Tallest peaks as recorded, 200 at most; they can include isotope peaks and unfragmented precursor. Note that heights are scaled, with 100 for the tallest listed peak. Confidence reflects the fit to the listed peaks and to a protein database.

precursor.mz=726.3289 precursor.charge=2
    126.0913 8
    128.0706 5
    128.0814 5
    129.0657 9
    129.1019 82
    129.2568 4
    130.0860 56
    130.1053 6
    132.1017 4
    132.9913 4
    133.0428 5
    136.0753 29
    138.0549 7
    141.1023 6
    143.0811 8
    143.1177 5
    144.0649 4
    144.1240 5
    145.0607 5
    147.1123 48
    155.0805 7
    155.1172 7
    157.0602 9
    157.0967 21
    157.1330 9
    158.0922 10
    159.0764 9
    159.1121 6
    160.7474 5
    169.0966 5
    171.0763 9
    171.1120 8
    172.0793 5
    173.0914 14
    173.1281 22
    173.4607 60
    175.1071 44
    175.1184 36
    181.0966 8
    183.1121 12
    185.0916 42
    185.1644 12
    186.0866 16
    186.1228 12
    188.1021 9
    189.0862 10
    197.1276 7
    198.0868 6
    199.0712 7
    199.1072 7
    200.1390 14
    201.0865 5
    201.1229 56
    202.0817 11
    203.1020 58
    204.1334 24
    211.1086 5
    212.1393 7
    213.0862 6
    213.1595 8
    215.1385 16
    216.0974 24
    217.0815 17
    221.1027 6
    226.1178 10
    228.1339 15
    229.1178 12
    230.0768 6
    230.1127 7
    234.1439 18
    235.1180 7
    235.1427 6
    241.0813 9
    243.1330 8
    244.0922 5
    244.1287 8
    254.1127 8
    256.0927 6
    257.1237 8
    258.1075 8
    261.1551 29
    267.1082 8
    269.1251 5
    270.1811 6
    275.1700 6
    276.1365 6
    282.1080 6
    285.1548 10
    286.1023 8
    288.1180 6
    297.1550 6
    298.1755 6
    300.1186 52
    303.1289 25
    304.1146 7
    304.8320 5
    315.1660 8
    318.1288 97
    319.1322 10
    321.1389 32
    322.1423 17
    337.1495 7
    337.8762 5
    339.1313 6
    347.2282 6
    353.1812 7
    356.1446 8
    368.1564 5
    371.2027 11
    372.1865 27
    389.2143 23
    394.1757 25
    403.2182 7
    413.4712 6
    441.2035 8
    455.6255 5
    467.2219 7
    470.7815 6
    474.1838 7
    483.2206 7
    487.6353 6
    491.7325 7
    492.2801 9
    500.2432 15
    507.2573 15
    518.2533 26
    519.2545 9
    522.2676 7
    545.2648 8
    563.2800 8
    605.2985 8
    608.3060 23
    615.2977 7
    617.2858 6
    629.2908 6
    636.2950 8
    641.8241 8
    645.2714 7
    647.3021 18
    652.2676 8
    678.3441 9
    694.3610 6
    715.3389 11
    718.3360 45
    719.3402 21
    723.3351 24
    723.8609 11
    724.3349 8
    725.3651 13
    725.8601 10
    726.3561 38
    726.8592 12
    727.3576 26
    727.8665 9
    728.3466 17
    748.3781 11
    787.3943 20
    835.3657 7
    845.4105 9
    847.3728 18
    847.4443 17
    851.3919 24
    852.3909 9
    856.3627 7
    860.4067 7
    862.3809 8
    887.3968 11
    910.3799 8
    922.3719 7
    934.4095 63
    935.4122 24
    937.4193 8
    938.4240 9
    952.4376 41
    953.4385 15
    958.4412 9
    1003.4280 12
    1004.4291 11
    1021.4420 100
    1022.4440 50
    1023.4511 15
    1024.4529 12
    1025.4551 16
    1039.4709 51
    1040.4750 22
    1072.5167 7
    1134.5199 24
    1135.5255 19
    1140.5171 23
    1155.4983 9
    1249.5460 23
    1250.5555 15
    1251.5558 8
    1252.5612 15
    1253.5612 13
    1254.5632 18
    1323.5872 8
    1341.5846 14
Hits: {"TTDLSSEAEEQNK": "99%"}
PTMs: none | Formula: C57H94N16O28 | Calculated monoisotopic mass: 1450.6423 Da | Error: +0.6 ppm | Backbone bonds with an ion: 11 of 12 | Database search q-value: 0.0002
Peak labels:
y9	1021.4420
b3	318.1288
y1-H2O	129.1019
b9	934.4095
b2	203.1020
y1-NH3	130.0860
b3-H2O	300.1186
y9 13C	1022.4440
y1	147.1123
y6	718.3360
a2	175.1071
b2-H2O	185.0916
y2	261.1551
y3-NH3	372.1865
b5	518.2533
y10	1134.5199
b9 13C	935.4122
y11	1249.5460
y3	389.2143
y6 13C	719.3402
y10 13C	1135.5255
y7	847.3728
y5	647.3021
y9 13C2	1023.4511
y4-H2O	500.2432
y11 13C	1250.5555
y9-H2O	1003.4280
y9 13C3	1024.4529
y3-H2O	371.2027
y9-H2O 13C	1004.4291
b3 13C	319.1322
b5 13C	519.2545
y11 13C2	1251.5558
y2-NH3	244.1287
int(SSE-H2O)	286.1023
int(SSE)	304.1146
y5-H2O	629.2908
int(SEA)	288.1180
y1-H2O 13C	130.1053

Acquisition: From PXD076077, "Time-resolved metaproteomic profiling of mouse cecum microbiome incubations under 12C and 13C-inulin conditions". Cecal microbial cells incubated anaerobically at 37 °C in 10-fold diluted Gifu medium with 4 g/l inulin or U-13C-inulin; proteins trypsin-digested; label-free DDA LC-MS/MS on Orbitrap Fusion. The digest was prepared with trypsin. MS/MS on Orbitrap Fusion, fragmentation by HCD.